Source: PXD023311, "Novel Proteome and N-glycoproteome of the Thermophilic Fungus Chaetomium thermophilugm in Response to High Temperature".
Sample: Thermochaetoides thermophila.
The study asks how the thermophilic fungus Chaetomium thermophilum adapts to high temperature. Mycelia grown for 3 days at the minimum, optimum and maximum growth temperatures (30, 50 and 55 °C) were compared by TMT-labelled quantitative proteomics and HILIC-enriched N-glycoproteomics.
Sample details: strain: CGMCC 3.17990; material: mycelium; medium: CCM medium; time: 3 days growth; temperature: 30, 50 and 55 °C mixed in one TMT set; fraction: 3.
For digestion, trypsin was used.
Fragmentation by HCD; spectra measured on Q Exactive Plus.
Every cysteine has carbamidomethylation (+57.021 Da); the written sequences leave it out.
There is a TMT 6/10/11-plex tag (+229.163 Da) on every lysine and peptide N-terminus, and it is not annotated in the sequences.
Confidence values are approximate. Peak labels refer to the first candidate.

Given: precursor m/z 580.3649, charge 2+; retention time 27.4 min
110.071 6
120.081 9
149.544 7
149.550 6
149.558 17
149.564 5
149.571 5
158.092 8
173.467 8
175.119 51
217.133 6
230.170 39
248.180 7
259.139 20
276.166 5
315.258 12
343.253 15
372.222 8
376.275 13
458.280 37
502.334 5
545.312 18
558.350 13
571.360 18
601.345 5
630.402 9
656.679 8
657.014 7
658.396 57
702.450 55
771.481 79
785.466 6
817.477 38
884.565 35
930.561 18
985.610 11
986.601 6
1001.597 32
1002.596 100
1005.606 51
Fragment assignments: {"y1 +R": 175.119, "y2 +T": 276.166, "y4 +LL": 502.334, "y6 +SI": 702.450, "y7 +D": 817.477, "b1 +I": 343.253, "b2 +D": 458.280, "b3 +S": 545.312, "b4 +I": 658.396, "b5 +L": 771.481, "b6 +L": 884.565, "b7 +T": 985.610, "y1-17": 158.092, "y2-17": 259.139, "y3-17": 372.222, "a1": 315.258, "a4": 630.402, "p-18^2": 571.360, "tag ion": 230.170}
Interpretation: IDSILLTR, confident, 99%
Error: -2.0 ppm
Explained intensity: 61%
Cleavages seen: 7 of 7
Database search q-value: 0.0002
Species: Chaetomium thermophilum
Residues whose order the peaks leave open: none